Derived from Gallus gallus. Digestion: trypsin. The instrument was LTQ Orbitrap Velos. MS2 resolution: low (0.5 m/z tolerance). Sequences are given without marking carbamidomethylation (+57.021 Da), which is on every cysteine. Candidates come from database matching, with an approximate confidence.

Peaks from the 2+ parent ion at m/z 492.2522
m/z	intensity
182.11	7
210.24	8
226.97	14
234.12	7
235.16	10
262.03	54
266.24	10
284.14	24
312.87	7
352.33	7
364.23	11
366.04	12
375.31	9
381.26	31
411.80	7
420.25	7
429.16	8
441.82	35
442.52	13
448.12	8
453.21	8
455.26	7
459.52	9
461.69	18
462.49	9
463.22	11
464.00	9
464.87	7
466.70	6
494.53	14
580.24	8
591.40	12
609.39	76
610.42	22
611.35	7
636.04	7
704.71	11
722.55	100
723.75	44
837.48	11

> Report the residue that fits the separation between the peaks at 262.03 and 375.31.
The two peaks differ by 113.28; this matches leucine or isoleucine (L/I), residue mass 113.08.

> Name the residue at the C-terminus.
K (lysine).

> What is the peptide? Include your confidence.
TCIDLPHK (confidence 0.99)

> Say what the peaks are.
284.14 y2
381.26 y3
494.53 y4
609.39 y5
722.55 y6
441.82 y7^2
262.03 b2
375.31 b3
837.48 b7
266.24 y2-H2O
364.23 y3-NH3
591.40 y5-H2O
234.12 a2
610.42 y5+i
723.75 y6+i